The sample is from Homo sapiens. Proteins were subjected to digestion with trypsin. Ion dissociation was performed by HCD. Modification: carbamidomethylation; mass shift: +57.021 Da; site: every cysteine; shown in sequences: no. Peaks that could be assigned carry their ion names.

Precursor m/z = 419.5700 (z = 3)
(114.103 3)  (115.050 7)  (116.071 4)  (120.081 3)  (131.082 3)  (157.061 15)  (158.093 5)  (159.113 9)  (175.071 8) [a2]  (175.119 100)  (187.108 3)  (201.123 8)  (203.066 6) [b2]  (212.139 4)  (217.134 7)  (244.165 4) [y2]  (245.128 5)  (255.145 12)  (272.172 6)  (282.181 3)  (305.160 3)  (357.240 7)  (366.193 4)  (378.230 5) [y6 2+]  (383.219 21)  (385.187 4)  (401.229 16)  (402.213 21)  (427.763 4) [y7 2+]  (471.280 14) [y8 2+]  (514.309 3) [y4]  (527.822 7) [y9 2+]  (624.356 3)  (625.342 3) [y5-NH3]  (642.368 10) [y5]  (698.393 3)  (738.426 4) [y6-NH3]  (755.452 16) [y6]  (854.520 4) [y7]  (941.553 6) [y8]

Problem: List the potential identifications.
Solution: SDLSVIQRNPK
Match probability: 99%
Runners-up: none

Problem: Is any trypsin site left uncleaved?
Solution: 1 skipped, after R8.

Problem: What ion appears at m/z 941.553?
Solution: Peak m/z 941.553 -> y8: the last 8 residues (SVIQRNPK), charge 1+.

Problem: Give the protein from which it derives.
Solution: U3 small nucleolar RNA-associated protein 14 homolog A (UTP14A, Q9BVJ6), residues 745 to 755.